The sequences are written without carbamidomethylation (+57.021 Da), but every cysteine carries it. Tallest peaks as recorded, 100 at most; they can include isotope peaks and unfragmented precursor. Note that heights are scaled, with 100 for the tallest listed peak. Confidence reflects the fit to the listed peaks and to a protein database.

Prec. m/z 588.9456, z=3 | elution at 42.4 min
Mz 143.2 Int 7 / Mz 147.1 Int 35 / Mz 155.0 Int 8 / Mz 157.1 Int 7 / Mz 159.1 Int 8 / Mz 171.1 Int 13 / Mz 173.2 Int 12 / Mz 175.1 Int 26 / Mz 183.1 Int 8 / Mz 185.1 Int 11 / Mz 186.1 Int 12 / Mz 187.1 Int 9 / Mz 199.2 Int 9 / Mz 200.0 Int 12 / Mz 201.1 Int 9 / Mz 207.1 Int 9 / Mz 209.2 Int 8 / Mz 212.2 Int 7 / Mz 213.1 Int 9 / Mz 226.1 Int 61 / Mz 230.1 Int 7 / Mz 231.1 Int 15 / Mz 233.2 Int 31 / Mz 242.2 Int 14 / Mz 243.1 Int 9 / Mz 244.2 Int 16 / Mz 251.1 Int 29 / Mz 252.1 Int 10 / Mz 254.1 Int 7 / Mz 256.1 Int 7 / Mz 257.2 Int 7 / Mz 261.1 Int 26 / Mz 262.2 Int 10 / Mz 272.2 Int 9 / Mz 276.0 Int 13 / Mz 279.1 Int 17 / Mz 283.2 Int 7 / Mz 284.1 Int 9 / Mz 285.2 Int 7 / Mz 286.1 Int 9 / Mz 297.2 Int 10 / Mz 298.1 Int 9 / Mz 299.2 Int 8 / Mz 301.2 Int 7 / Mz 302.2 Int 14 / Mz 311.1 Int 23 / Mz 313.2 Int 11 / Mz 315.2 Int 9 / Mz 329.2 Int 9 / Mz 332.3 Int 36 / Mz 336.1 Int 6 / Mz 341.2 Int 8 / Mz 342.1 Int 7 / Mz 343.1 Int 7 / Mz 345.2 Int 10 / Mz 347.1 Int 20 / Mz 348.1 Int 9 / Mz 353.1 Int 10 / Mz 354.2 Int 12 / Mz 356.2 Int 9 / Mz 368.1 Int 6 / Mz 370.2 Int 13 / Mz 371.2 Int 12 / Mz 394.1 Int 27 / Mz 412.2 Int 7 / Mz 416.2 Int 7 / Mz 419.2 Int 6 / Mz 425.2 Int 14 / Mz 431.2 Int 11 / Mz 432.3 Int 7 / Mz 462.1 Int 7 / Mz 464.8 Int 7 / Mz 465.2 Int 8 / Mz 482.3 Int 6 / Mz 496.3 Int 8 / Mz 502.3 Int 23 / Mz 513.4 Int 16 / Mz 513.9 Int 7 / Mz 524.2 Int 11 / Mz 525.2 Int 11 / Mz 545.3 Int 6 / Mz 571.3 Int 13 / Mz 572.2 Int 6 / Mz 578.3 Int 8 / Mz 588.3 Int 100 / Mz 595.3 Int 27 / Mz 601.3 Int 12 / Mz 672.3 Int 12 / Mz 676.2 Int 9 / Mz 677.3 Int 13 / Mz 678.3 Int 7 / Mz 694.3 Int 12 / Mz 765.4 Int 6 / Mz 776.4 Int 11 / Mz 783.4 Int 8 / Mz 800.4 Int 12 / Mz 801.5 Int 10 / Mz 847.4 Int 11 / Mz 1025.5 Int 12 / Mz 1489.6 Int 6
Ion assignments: 147.1 y1, 261.1 y2, 332.3 y3, 431.2 y4, 502.3 y5, 601.3 y6, 301.2 y6(2+), 672.3 y7, 800.4 y8, 464.8 y9(2+), 1025.5 y10, 513.4 y10(2+), 571.3 y11(2+), 279.1 b2, 394.1 b3, 233.2 b4(2+), 244.2 y2-NH3, 315.2 y3-NH3, 251.1 a2
First choice: YDDACDPKQAVAVANK
Probability: 99%
Lower-ranked matches: none close
Formula: C74H117N21O27S
Error: +0.1 ppm
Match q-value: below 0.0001
Measured neutral mass: 1763.815 Da

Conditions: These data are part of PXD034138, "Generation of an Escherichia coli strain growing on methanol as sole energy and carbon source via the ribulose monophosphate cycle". Sample from Escherichia coli. For digestion, trypsin was used. MS instrument: Orbitrap Fusion Lumos. MS2 resolution: low (0.5 m/z tolerance).